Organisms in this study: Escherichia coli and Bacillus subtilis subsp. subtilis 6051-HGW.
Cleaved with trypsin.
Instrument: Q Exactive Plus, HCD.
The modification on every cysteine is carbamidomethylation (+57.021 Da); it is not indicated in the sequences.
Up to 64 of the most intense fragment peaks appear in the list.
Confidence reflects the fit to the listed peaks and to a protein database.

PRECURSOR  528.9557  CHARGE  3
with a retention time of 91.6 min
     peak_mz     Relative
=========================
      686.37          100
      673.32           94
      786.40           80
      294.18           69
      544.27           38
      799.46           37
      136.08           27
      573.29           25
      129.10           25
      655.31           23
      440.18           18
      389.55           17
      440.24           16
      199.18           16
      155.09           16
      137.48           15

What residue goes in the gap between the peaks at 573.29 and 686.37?
The spacing comes out at 113.08. That corresponds to leucine or isoleucine (L/I), residue mass 113.08.

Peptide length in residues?
Residue count: 13.

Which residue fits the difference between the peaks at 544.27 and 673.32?
The difference is 129.05, which corresponds to glutamate (E), residue mass 129.04.

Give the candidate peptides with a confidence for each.
* KLSDELLIESYFK - 99%

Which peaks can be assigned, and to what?
mz,ion
129.10,y1-H2O
136.08,imm(Y)
294.18,y2
544.27,y4
573.29,b5
655.31,y5-H2O
673.32,y5
686.37,b6
786.40,y6
799.46,b7